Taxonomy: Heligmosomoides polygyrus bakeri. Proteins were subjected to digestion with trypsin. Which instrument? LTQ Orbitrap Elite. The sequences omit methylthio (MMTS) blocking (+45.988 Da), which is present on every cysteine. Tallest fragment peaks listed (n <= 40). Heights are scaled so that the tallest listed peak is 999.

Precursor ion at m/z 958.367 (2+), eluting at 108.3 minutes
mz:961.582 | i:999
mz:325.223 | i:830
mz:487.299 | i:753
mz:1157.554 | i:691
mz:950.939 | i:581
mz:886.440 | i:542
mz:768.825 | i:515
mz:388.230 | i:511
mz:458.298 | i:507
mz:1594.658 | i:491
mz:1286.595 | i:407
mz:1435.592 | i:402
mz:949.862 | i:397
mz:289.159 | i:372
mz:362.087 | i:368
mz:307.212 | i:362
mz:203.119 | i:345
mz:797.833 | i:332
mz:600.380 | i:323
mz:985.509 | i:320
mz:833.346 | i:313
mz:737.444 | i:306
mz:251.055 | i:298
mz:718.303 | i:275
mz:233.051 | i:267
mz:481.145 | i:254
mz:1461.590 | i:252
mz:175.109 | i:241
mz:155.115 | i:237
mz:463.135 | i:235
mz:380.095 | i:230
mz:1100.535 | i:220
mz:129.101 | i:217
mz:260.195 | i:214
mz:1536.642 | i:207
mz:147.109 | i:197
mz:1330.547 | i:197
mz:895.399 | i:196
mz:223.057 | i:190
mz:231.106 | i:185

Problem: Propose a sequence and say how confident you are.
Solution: CTETCEGDVCHIVVNR, confident

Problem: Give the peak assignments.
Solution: [(289.159, "y2"), (388.230, "y3"), (487.299, "y4"), (600.380, "y5"), (737.444, "y6"), (886.440, "y7"), (985.509, "y8"), (1100.535, "y9"), (1157.554, "y10"), (1286.595, "y11"), (1435.592, "y12"), (718.303, "y12^2+"), (1536.642, "y13"), (768.825, "y13^2+"), (833.346, "y14^2+"), (251.055, "b2"), (380.095, "b3"), (481.145, "b4"), (362.087, "b3-H2O"), (463.135, "b4-H2O"), (223.057, "a2"), (949.862, "precursor-NH3^2+")]

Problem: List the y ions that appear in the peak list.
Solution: y2, y3, y4, y5, y6, y7, y8, y9, y10, y11, y12, y13 and y14.